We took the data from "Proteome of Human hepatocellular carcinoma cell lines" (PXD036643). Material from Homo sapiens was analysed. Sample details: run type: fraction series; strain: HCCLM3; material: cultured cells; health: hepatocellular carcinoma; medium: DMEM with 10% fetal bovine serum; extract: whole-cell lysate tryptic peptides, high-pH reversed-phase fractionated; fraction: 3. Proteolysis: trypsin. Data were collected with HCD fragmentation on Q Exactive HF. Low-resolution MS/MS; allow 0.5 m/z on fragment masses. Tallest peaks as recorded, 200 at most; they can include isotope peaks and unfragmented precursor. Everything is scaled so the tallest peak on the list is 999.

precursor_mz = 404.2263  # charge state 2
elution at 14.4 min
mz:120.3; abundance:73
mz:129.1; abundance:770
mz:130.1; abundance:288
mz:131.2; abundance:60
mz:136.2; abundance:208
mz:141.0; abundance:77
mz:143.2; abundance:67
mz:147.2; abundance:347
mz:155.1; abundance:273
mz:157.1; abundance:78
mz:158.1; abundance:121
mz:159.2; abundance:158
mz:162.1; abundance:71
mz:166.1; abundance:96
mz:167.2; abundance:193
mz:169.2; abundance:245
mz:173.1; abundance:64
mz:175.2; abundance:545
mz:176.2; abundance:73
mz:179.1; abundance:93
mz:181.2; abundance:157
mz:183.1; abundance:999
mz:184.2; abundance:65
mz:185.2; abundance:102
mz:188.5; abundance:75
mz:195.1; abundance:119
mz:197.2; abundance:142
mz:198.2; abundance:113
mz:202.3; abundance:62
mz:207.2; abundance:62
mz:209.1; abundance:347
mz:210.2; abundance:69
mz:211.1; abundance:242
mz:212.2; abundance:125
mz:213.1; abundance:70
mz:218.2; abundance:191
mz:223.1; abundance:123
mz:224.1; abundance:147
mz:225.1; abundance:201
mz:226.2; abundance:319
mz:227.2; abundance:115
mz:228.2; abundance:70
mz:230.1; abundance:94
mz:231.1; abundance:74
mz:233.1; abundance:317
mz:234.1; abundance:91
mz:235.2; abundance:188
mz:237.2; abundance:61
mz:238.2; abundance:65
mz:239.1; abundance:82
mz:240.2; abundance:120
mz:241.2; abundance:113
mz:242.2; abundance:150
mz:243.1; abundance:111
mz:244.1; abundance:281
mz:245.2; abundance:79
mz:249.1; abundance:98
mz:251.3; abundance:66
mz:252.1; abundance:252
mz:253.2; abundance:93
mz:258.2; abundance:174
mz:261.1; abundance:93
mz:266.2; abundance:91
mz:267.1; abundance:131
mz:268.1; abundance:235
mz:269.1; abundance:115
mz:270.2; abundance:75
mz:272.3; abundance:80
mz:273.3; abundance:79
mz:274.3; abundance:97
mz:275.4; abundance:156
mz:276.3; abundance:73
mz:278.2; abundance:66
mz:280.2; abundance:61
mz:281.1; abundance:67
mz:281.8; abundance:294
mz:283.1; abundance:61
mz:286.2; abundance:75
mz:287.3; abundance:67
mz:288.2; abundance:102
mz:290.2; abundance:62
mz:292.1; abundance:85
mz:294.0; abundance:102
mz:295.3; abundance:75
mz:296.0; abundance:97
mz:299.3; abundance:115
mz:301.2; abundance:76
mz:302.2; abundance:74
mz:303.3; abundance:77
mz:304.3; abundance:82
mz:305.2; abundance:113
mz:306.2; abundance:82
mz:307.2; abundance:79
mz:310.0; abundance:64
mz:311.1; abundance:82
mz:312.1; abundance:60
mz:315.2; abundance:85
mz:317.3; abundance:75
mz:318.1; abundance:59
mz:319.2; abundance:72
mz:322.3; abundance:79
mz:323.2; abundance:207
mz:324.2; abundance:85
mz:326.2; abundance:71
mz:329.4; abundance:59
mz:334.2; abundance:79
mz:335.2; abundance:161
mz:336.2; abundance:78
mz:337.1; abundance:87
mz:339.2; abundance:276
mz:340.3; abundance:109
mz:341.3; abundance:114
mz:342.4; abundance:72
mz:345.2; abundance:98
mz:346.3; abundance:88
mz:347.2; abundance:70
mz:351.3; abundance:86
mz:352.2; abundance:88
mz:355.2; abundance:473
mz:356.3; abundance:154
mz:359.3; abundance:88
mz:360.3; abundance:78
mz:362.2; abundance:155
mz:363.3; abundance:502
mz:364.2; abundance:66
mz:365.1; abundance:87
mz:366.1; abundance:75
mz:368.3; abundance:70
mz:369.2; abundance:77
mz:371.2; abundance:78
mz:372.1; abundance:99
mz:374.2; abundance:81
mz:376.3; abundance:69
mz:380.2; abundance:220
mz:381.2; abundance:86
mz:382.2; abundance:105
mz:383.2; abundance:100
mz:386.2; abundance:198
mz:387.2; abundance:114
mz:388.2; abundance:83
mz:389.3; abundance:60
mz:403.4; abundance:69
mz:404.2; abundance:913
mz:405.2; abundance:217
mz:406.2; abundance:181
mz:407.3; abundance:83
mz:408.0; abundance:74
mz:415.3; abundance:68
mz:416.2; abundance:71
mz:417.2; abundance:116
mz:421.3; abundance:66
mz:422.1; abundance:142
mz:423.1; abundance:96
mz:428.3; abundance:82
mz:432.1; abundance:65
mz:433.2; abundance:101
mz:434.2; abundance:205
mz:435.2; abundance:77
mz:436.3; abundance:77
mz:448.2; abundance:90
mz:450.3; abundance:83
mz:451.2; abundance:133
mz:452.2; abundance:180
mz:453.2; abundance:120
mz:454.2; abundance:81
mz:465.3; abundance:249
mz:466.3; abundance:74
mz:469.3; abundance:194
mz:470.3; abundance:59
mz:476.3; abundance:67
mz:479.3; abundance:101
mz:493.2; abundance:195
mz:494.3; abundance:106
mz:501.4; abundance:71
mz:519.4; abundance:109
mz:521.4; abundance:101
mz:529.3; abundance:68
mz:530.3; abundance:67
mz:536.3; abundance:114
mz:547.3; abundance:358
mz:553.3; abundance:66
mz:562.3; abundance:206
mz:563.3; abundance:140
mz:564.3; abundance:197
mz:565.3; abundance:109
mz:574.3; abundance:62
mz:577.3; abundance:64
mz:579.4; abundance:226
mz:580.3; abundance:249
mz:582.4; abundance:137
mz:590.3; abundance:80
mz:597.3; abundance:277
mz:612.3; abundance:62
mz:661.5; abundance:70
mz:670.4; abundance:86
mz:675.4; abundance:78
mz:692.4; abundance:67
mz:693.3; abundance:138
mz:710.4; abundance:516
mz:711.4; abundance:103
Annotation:
147.2  y1
355.2  y3
469.3  y4
597.3  y5
710.4  y6
211.1  b2
339.2  b3
590.3  b5
129.1  y1-H2O
337.1  y3-H2O
183.1  a2
311.1  a3
356.3  y3 13C
470.3  y4 13C
711.4  y6 13C
Assignment: PLQNHAK, confident
Modifications: none
Precursor error: -2.3 ppm
Matched intensity: 17%
Cleavages seen: 6 of 6
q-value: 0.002
Protein's organism: Homo sapiens
Stretches of unproven order: none